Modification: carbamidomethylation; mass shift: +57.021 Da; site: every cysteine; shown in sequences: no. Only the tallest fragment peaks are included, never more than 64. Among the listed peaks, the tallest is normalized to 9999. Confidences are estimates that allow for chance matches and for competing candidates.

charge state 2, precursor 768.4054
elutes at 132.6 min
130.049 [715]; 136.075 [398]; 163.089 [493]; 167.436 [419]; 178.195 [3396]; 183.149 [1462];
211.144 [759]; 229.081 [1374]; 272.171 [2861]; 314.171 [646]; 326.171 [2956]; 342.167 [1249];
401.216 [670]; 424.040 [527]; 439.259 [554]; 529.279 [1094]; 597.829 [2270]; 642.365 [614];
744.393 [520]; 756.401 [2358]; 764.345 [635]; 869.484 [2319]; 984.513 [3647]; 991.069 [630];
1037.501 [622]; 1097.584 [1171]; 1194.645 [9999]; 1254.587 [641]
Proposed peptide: [Acetyl]-GELPLDINIQEPR (high)
Cleavages seen: 10 of 12
From protein: Sideroflexin-3 (SFXN3, Q9BWM7)
Observed mass: 1534.796 Da
Order not shown by the fragments: G1-E2, P12-R13
Peak annotations: 183.149 [int. LP-CO], 211.144 [int. LP], 229.081 [b2], 272.171 [y2], 314.171 [a3], 326.171 [int. PLD], 342.167 [b3], 401.216 [y3], 439.259 [int. LPLD], 529.279 [y4], 597.829 [y10++], 642.365 [y5], 756.401 [y6], 869.484 [y7], 984.513 [y8], 1097.584 [y9], 1194.645 [y10]

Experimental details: Sample organism: Homo sapiens. Sample conditions: material: retinal pigment epithelium, organelle-enriched fraction; clinical group: no AMD (Minnesota Grading System stage 1). Digestion enzyme: trypsin. Instrument = Orbitrap Fusion Lumos.